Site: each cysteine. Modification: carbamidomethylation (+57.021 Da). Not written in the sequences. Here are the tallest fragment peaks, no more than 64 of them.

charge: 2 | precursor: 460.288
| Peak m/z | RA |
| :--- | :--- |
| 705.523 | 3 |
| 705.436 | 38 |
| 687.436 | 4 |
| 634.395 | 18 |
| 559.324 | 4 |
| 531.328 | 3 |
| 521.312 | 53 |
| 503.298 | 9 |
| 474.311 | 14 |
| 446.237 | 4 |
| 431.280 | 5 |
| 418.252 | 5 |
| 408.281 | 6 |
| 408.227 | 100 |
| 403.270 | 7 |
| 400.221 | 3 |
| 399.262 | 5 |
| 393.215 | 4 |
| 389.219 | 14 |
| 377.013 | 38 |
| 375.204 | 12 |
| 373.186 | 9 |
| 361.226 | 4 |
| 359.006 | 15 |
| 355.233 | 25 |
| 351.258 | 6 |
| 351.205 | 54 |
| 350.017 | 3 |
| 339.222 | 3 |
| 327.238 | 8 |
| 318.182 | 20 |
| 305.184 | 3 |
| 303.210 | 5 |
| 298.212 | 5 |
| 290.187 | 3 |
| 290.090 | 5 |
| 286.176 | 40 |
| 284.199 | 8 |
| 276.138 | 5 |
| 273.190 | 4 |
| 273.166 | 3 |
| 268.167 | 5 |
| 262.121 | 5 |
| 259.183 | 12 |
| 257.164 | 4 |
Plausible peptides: {"TLAILGFGK": 0.99}
Modifications: none | Calculated monoisotopic mass: 918.5539 Da | Intensity explained: 60% | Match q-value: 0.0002 | From protein: D-3-phosphoglycerate dehydrogenase (LOC123428120, F2D807) | Residues: 216-224 | Protein's organism: Hordeum vulgare | Observed mass: 918.561 Da
Ions assigned: {"internal GFG": 262.121, "b(3)-H2O": 268.167, "internal ILG": 284.199, "b(3)": 286.176, "internal LAI": 298.212, "internal LGF": 318.182, "y(3)": 351.205, "internal LGFG": 375.204, "b(4)": 399.262, "y(4)": 408.227, "y(5)": 521.312, "y(6)": 634.395, "y(7)": 705.436}

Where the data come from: The sample originates from Hordeum vulgare. Sample conditions: strain: Morex. Cleaved with trypsin. MS/MS acquired on maXis.